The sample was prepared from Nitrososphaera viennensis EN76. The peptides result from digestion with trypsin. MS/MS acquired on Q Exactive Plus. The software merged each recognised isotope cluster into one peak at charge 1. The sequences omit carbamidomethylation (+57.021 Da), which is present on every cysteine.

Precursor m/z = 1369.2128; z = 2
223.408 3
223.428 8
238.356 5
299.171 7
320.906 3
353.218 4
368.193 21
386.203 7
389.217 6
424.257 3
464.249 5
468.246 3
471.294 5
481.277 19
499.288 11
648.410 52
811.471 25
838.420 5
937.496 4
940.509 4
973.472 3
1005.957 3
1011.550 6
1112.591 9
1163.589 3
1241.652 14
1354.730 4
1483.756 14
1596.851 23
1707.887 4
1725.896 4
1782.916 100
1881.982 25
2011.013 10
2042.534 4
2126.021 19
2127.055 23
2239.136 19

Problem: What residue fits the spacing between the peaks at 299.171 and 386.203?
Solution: Observed 87.032, residue mass 87.032, matched to serine (S).

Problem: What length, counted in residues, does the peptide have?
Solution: Length: 24 residues.

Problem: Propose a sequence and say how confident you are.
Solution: GLQSIIDEVGEIEIETAEYPYKIK
Reliability: near certain

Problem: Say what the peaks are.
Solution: 648.410: y5+, 811.471: y6+, 940.509: y7+, 1011.550: y8+, 1112.591: y9+, 1241.652: y10+, 1354.730: y11+, 1483.756: y12+, 1596.851: y13+, 1725.896: y14+, 1782.916: y15+, 1881.982: y16+, 2011.013: y17+, 2239.136: y19+, 299.171: b3+, 386.203: b4+, 499.288: b5+, 1707.887: y14-H2O+, 368.193: b4-H2O+, 481.277: b5-H2O+, 838.420: b8-H2O+, 937.496: b9-H2O+, 471.294: a5+, 389.217: PYK internal

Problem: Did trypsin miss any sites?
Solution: 1 in total, after K22.